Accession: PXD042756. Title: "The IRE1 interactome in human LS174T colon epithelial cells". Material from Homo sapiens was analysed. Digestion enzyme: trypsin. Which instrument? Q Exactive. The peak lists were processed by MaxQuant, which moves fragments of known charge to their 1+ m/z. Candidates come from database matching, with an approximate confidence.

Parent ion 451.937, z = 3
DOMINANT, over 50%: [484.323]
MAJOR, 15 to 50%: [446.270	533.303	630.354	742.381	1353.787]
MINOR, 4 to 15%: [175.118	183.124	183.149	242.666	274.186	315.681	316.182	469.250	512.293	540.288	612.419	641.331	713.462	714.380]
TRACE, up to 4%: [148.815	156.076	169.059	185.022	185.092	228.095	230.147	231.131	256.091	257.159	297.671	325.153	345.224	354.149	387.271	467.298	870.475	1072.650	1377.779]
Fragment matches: y1 at 175.118, internal-TK at 230.147, y4++ at 242.666, y2-NH3 at 257.159, y2 at 274.186, y3 at 387.271, y4-NH3 at 467.298, b5 at 469.250, y4 at 484.323, a6 at 512.293, b6 at 540.288, y5 at 612.419, b7 at 641.331, y6 at 713.462, b8 at 742.381, b9 at 870.475, prec at 1353.787
Assignment: RPGSAATTKPIVR (very high, 99%)
Share of listed intensity explained: 64%; Backbone bonds with an ion: 8 of 12; Protein match: Centrosomal protein of 131 kDa (CEP131, Q9UPN4); Species: Homo sapiens; Residues whose order the peaks leave open: R1-A5